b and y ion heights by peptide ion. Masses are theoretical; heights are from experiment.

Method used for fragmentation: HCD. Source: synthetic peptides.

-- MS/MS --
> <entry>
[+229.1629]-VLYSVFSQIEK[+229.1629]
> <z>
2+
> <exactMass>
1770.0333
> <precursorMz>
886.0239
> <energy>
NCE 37
质荷比	相对强度	归属
329.239	100	b1
376.276	58	y1
442.323	78	b2
505.318	42	y2
605.386	44	b3
618.402	29	y3
692.418	51	b4
746.461	17	y4
791.486	34	b5
833.493	35	y5
938.555	22	b6
980.561	39	y6
1025.587	13	b7
1079.630	13	y7
1153.646	13	b8
1166.662	25	y8
1266.729	7	b9
1329.725	19	y9
1395.772	6	b10
1442.809	18	y10

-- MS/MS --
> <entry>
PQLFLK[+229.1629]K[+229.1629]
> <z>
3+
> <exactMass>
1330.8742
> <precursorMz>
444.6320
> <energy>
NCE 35
质荷比	相对强度	归属
226.119	48	b2
339.203	8	b3
367.270	20	y2^2
376.276	39	y1
423.812	35	y3^2
497.347	74	y4^2
553.889	100	y5^2
617.918	37	y6^2
733.534	2	y2
846.618	3	y3
993.686	2	y4

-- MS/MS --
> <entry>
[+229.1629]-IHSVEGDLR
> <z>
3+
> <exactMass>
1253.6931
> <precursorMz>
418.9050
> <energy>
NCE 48
质荷比	相对强度	归属
175.119	55	y1
240.660	20	b2^2
284.176	7	b3^2
288.203	84	y2
343.254	100	b1
403.230	1	y3
460.251	3	y4
480.313	19	b2
567.345	3	b3
589.294	3	y5

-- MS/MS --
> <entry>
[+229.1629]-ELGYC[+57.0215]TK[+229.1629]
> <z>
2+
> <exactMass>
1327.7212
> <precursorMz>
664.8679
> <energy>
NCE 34
质荷比	相对强度	归属
359.213	100	b1
376.276	30	y1
472.297	35	b2
477.323	20	y2
529.318	24	b3
637.354	28	y3
692.382	17	b4
800.417	9	y4
852.412	8	b5
857.439	28	y5
953.460	5	b6
970.523	26	y6

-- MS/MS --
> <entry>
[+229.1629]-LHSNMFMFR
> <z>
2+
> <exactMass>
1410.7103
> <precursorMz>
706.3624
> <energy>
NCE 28
质荷比	相对强度	归属
175.119	50	y1
322.187	7	y2
341.198	7	b4^2
343.254	100	b1
406.718	28	b5^2
453.228	6	y3
480.252	34	b6^2
480.313	30	b2
535.239	25	y8^2
545.772	25	b7^2
567.345	9	b3
681.388	14	b4
731.337	6	y5
812.429	17	b5
845.380	14	y6
932.412	40	y7
959.497	21	b6
1069.471	84	y8
1090.537	24	b7
1237.606	19	b8

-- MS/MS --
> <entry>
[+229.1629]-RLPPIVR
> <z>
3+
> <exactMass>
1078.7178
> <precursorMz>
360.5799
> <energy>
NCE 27
质荷比	相对强度	归属
175.119	49	y1
193.639	100	b1^2
194.139	14	y3^2
242.666	7	y4^2
250.181	33	b2^2
274.187	15	y2
291.192	39	y5^2
298.708	19	b3^2
347.234	22	b4^2
347.734	8	y6^2
386.271	15	b1
387.271	27	y3
403.776	61	b5^2
453.310	31	b6^2
484.324	78	y4
499.355	2	b2
581.377	45	y5
694.461	6	y6
806.545	4	b5

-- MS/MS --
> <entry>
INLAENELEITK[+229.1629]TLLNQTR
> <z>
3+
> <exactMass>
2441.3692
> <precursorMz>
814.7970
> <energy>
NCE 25
质荷比	相对强度	归属
228.134	87	b2
341.218	33	b3
412.255	13	b4
518.268	7	y4
541.298	7	b5
601.875	7	y8^2
631.352	27	y5
652.398	27	y9^2
708.940	20	y10^2
744.436	13	y6
773.462	33	y11^2
830.004	33	y12^2
845.484	20	y7
894.525	27	y13^2
951.547	53	y14^2
1016.068	80	y15^2
1051.586	100	y16^2
1108.128	53	y17^2
1165.150	13	y18^2

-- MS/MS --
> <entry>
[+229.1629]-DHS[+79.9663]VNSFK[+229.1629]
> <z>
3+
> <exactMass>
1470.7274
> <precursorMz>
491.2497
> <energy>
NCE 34
质荷比	相对强度	归属
241.632	11	b2^2
325.131	19	b3^2
345.197	10	b1
376.276	100	y1
431.687	10	b5^2
482.256	18	b2
523.344	52	y2
610.376	54	y3
724.419	43	y4

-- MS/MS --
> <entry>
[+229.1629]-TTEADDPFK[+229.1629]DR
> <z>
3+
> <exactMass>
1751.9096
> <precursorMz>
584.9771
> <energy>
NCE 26
质荷比	相对强度	归属
175.119	5	y1
446.266	100	y5^2
503.780	12	y6^2
561.308	2	b3
596.812	1	y8^2
747.372	10	b5
789.906	5	b10^2
862.399	42	b6

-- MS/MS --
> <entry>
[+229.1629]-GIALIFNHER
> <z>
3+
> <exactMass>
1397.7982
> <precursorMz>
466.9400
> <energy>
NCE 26
质荷比	相对强度	归属
175.119	6	y1
221.114	6	y3^2
278.135	7	y4^2
304.162	6	y2
351.670	27	y5^2
400.276	6	b2
408.212	13	y6^2
441.220	15	y3
464.754	2	y7^2
471.313	47	b3
548.329	2	b8^2
555.263	40	y4
584.397	100	b4
612.851	3	b9^2
697.481	38	b5
702.332	76	y5
815.416	14	y6
844.549	4	b6
928.500	1	y7
958.592	3	b7

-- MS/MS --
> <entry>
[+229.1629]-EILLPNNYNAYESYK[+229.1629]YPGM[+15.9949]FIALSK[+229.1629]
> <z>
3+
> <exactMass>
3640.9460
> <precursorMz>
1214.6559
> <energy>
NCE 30
质荷比	相对强度	归属
359.213	15	b1
376.276	10	y1
463.308	10	y2
472.297	20	b2
576.392	8	y3
585.381	51	b3
647.429	11	y4
686.381	8	y10^2
698.465	100	b4
760.513	4	y5
865.010	6	y11^2
907.581	5	y6
909.561	4	b6
946.541	4	y12^2
990.057	12	y13^2
1023.604	5	b7
1054.579	2	y14^2
1111.638	2	y8
1136.107	34	b15^2
1171.629	5	y16^2
1186.667	8	b8
1217.638	43	b16^2
1228.650	4	y17^2
1300.710	4	b9
1310.182	5	y18^2
1371.754	14	y10
1441.727	8	b20^2
1472.751	41	y21^2
1529.293	6	y22^2
1534.810	4	b11
1585.835	4	y23^2
1663.853	2	b12

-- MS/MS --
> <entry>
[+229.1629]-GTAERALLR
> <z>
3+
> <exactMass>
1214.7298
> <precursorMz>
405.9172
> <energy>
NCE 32
质荷比	相对强度	归属
175.119	97	y1
287.192	4	b1
288.203	31	y2
314.716	47	y5^2
372.714	41	b5^2
388.239	44	b2
401.287	46	y3
408.232	32	b6^2
414.756	7	y7^2
459.276	85	b3
464.774	87	b7^2
465.280	40	y8^2
472.324	100	y4
521.316	71	b8^2
588.319	57	b4